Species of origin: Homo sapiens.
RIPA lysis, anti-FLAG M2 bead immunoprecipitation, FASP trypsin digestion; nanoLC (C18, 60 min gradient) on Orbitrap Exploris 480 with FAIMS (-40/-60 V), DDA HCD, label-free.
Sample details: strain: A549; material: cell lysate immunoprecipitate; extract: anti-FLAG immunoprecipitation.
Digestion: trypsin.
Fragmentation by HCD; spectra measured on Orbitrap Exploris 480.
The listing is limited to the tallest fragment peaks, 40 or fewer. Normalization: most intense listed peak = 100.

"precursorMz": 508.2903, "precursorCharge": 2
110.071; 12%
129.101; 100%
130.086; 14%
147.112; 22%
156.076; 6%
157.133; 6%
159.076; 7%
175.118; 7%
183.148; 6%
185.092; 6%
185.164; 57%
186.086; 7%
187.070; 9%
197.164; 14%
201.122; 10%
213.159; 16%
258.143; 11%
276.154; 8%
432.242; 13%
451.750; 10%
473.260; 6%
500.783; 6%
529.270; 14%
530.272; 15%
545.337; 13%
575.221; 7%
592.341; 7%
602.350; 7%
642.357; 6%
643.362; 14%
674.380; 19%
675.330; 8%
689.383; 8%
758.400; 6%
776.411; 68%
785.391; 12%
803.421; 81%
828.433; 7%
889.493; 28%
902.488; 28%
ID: IVEEERLK 99%
Formula: C44H78N12O15; Theoretical neutral mass: 1014.5710 Da; Error: -4.8 ppm; Matched intensity: 51%; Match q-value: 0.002; From protein: Bromodomain adjacent to zinc finger domain protein 1A (BAZ1A, Q9NRL2); Organism: Homo sapiens; Precursor neutral mass: 1014.566 Da; Residues the ladder does not order: E5-L7
Peak annotations:
y_1 147.112
y_4 545.337
y_5 674.380
y_6 803.421
y_7 902.488
y_7++ 451.750
b_2 213.159
y_1-H2O 129.101
y_1-NH3 130.086
a_2 185.164